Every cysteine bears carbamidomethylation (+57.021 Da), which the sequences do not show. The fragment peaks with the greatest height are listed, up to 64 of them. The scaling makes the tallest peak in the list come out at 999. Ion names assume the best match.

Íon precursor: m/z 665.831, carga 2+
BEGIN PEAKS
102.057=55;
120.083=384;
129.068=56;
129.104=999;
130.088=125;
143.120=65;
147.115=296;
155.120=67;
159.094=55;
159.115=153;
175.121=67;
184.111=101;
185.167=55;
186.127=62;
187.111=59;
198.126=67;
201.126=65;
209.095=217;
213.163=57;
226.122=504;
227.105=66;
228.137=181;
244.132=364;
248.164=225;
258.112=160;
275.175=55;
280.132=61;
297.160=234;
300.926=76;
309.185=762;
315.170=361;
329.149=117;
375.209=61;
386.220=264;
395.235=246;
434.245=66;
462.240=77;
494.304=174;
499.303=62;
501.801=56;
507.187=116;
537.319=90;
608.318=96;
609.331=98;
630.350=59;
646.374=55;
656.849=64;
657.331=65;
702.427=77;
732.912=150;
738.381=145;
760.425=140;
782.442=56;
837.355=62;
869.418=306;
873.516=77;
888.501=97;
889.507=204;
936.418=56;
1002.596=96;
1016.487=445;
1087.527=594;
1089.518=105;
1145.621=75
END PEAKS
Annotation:
147.115 → y1+ +K
248.164 → y2+ +T
395.235 → y3+ +F
494.304 → y4+ +V
609.331 → y5+ +D
738.381 → y6+ +E
869.418 → y7+ +M
1016.487 → y8+ +F
1087.527 → y9+ +A
608.318 → y10++ +K
244.132 → b2+ +DK
315.170 → b3+ +A
462.240 → b4+ +F
837.355 → b7+ +MED
936.418 → b8+ +V
129.104 → y1-H2O+
130.088 → y1-NH3+
226.122 → b2-H2O+
227.105 → b2-NH3+
297.160 → b3-H2O+
434.245 → a4+
102.057 → imm. E
120.083 → imm. F
Peptide candidates:
- DKAFMEDVFTK (prob. 99%)
Elemental formula: C60H91N13O19S
Share of listed intensity explained: 57%
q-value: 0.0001
Source protein: UDP-glucose 4-epimerase (galE, A0AAW9JYU7)
Protein's organism: Carnobacterium maltaromaticum
Precursor neutral mass: 1329.647 Da
Likely also present: SVNGTLNFIPNR, 2+, precursor 666.37. Ions: y1+ 175.121, b2+ 187.111, y3+ 386.220, y4+ 499.303, y5+ 646.374, y6+ 760.425, y10+ 1145.621

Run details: The sample: material: bacterial cells; medium: meat simulation medium; time: exponential growth phase. For digestion, trypsin was used. Data were collected with HCD fragmentation on Q Exactive HF-X.